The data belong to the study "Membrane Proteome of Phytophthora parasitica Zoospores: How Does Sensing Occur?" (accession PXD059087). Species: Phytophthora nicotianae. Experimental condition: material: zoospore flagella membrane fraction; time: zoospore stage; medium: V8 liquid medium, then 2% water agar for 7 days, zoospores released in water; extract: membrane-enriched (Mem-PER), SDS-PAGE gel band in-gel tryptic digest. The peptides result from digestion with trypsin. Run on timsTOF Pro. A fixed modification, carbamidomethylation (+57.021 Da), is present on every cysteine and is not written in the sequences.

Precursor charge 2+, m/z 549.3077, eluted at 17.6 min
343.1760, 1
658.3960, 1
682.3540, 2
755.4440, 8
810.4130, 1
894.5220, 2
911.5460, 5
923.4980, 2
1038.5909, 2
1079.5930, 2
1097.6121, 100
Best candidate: ADRPLEQLR
Probability correct: 0.99
Molecular formula: C46H80N16O15
Mass error: +1.8 ppm
Intensity explained: 97%
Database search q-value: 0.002
Neutral mass: 1096.601 Da
Order not shown by the fragments: A1-D2, L5-E6
Ion assignments: 658.3960 is y5, 755.4440 is y6, 911.5460 is y7, 343.1760 is b3, 682.3540 is b6, 810.4130 is b7, 923.4980 is b8, 894.5220 is y7-NH3, 1097.6121 is parent